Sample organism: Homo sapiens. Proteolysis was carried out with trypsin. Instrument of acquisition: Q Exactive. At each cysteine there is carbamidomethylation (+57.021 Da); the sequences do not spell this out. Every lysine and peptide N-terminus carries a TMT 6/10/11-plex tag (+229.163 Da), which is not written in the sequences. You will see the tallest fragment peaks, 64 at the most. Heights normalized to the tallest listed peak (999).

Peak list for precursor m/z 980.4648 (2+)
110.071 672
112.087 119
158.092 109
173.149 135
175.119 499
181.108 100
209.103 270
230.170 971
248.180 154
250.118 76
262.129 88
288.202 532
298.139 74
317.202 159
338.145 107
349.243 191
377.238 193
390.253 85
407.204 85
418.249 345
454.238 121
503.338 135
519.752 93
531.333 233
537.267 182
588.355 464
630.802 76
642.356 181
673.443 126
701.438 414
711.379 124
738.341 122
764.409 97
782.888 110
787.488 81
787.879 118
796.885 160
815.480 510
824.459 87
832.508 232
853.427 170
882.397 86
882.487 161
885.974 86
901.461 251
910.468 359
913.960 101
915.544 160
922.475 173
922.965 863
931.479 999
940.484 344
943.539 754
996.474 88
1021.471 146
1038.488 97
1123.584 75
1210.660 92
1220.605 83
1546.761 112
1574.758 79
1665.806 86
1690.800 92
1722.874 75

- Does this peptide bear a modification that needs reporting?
  Yes, the peptide bears phosphorylation on S9.

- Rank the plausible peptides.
  1. FCSNSGRLS[+79.9663]GPAELR - 0.99

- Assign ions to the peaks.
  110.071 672 none
112.087 119 Imm-R-NH3
158.092 109 y1-NH3
173.149 135 none
175.119 499 y1
181.108 100 none
209.103 270 none
230.170 971 cleaved tag
248.180 154 none
250.118 76 none
262.129 88 none
288.202 532 y2
298.139 74 int(PAE)
317.202 159 none
338.145 107 none
349.243 191 a1
377.238 193 b1
390.253 85 none
407.204 85 none
418.249 345 none
454.238 121 none
503.338 135 none
519.752 93 b7²⁺
531.333 233 none
537.267 182 b2
588.355 464 none
630.802 76 none
642.356 181 y6
673.443 126 none
701.438 414 none
711.379 124 y7-H3PO4
738.341 122 b4
764.409 97 none
782.888 110 none
787.488 81 none
787.879 118 b13-H3PO4²⁺
796.885 160 none
815.480 510 none
824.459 87 y8-H3PO4
832.508 232 none
853.427 170 none
882.397 86 b6
882.487 161 none
885.974 86 none
901.461 251 none
910.468 359 none
913.960 101 none
915.544 160 none
922.475 173 none
922.965 863 none
931.479 999 prec-H3PO4²⁺
940.484 344 none
943.539 754 none
996.474 88 none
1021.471 146 b7-NH3
1038.488 97 b7
1123.584 75 none
1210.660 92 none
1220.605 83 b9-H3PO4
1546.761 112 none
1574.758 79 b13-H3PO4
1665.806 86 none
1690.800 92 none
1722.874 75 none